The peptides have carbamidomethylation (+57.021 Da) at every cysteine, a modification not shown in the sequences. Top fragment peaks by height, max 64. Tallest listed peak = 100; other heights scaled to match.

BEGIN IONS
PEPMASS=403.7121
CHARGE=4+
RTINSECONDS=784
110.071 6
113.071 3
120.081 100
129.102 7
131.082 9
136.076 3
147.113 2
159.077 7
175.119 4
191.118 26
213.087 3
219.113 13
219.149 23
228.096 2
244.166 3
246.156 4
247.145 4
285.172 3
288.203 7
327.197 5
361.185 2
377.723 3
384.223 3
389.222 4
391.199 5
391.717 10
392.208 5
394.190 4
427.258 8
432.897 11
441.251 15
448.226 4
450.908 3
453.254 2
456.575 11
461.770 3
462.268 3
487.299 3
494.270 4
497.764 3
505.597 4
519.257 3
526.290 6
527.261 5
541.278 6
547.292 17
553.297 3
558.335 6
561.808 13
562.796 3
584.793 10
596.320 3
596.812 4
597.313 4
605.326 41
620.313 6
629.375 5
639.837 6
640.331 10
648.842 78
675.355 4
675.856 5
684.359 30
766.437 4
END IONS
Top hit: RKRPDEVPDAGPM[+15.9949]K
Assignment confidence: good
PTMs: oxidation on M13
Molecular formula: C67H114N22O22S
Bonds covered: 7 of 13
Measured neutral mass: 1610.819 Da
Peak labels:
y1: 147.11
y3: 391.20
y4: 448.23
y5: 519.26
b5++: 327.20
b6++: 391.72
b7++: 441.25
b9++: 547.29
y1-H2O: 129.10
y4-CH4SO: 384.22

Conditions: The study covers Homo sapiens and Mus musculus. Proteolysis was carried out with trypsin. Method used for fragmentation: HCD.